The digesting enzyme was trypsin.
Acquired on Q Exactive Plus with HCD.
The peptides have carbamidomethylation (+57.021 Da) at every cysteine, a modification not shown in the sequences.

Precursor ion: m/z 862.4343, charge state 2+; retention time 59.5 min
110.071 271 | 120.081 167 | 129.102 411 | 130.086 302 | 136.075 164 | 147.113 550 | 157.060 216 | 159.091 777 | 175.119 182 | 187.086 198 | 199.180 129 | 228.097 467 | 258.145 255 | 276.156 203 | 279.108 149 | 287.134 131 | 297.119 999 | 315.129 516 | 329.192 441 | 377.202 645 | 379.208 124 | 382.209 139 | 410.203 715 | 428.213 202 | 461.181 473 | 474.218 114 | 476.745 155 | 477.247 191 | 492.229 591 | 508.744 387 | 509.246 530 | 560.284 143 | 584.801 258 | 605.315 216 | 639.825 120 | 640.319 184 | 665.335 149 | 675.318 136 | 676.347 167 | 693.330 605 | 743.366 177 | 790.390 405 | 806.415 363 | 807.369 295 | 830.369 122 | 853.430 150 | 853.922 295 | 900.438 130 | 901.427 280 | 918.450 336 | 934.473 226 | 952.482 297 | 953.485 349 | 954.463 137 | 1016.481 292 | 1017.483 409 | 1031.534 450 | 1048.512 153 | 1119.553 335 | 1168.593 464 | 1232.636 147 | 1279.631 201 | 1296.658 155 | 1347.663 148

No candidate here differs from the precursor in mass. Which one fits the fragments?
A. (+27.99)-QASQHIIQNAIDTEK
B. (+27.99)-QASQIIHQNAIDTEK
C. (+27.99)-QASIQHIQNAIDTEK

C: (+27.99)-QASIQHIQNAIDTEK.

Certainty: 90%
Annotation: imm(H) at 110.07; y1-H2O at 129.10; y1-NH3 at 130.09; y1 at 147.11; b1 at 157.06; b2 at 228.10; y2-H2O at 258.15; y2 at 276.16; a3 at 287.13; b3-H2O at 297.12; b3 at 315.13; y3 at 377.20; IQH internal at 379.21; b4-H2O at 410.20; b4 at 428.21; y4-H2O at 474.22; y4 at 492.23; b10²⁺ at 560.28; y10²⁺ at 584.80; y5 at 605.32; y11-H2O²⁺ at 639.83; y11-NH3²⁺ at 640.32; b12-H2O²⁺ at 665.34; b6-H2O at 675.32; y6 at 676.35; b6 at 693.33; y7 at 790.39; b7 at 806.42; prec-H2O²⁺ at 853.43; prec-NH3²⁺ at 853.92; y8-H2O at 900.44; y8-NH3 at 901.43; y8 at 918.45; b8 at 934.47; y9 at 1031.53; b9 at 1048.51; b10 at 1119.55; y10 at 1168.59; b11 at 1232.64; y11-NH3 at 1279.63; y11 at 1296.66; b12 at 1347.66